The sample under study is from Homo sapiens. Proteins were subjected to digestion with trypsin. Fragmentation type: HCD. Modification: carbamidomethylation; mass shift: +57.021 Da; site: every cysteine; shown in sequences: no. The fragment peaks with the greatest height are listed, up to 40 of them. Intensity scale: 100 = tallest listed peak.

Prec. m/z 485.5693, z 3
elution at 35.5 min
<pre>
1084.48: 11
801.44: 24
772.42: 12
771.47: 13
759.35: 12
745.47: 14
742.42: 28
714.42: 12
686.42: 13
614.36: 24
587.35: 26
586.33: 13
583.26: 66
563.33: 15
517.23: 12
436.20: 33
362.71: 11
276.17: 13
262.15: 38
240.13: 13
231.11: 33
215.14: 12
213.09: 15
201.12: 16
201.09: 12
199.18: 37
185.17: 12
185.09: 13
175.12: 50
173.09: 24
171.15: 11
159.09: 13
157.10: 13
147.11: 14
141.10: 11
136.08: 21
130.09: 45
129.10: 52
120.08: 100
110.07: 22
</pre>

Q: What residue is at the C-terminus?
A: R, arginine.

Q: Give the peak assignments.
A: imm. F 120.08; y1 175.12; a2 215.14; y2 276.17; y3 436.20; y4 583.26; b7 759.35; y9 1084.48

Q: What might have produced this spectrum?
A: IEKDTGDIFCTR (firm, 99%)

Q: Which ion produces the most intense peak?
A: m/z 120.08 is identified as imm. F, representing the immonium ion of phenylalanine.

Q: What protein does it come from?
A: Desmocollin-1 (DSC1, Q08554), residues 187 to 198.